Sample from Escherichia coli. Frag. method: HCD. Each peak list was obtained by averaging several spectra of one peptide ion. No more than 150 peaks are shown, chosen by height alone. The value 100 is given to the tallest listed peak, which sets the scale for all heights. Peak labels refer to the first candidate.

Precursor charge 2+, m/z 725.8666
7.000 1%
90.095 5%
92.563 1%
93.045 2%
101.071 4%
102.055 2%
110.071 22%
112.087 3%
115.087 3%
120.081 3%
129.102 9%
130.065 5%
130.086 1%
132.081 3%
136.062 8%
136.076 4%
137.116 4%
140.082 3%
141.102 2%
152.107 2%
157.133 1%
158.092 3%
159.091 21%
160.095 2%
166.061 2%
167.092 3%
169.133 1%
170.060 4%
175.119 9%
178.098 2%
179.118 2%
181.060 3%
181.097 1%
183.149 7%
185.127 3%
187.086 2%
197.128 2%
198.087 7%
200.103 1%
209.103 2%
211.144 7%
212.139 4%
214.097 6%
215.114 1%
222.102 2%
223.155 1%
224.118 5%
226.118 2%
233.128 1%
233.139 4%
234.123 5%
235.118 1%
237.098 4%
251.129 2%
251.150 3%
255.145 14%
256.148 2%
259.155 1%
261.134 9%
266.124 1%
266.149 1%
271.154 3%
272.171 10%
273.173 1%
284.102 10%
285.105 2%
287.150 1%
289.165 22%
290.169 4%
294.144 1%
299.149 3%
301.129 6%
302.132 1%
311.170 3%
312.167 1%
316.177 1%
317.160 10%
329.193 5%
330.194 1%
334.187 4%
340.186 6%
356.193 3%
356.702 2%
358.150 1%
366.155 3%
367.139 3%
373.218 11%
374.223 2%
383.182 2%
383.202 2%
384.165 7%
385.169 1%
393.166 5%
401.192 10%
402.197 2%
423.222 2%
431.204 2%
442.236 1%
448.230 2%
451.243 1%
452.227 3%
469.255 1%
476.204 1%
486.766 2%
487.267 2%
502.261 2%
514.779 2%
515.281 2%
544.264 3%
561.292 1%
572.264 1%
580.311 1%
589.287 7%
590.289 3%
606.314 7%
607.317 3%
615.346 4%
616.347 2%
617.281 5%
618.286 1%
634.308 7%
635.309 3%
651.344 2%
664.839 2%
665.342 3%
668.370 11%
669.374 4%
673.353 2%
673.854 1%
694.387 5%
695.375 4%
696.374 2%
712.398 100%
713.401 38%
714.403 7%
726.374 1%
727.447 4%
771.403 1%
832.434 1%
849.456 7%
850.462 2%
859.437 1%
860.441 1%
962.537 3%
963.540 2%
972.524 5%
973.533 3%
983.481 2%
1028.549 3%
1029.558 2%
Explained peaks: y1 = 175.12; y2 = 272.17; y3 = 373.22; y4 = 502.26; y5 = 615.35; y6 = 712.40; y6++ = 356.70; y7 = 849.46; y8 = 962.54; b2 = 301.13; y1-NH3 = 158.09; y2-NH3 = 255.15; y3-NH3 = 356.19; y6-H2O = 694.39; y6-NH3 = 695.38; y7-NH3 = 832.43; b2-NH3 = 284.10; internal PL-CO = 183.15; internal PL = 211.14; internal LH-CO = 223.16; internal HP = 235.12; internal LH = 251.15; internal PLE = 340.19; immonium E = 102.06; immonium H = 110.07; immonium R-NH3 = 112.09; immonium W = 159.09; immonium W isotope = 160.10; y2-NH3 isotope = 256.15; y2 isotope = 273.17; b2-NH3 isotope = 285.11; b2 isotope = 302.13; y3 isotope = 374.22; y5 isotope = 616.35; y6-NH3 isotope = 696.37; y6 isotope = 713.40; y6 2nd isotope = 714.40; y7 isotope = 850.46; y8 isotope = 963.54
Leading candidate: WNM(cam)LHPLETPR
Conf.: confident
Chemical formula: C65H99N19O17S; Monoisotopic mass: 1449.7187 Da; Explained intensity: 49%; From protein: Pyruvate dehydrogenase E1 component (aceE, P0AFG8); Location: 775-785; Stretches of unproven order: W1-N2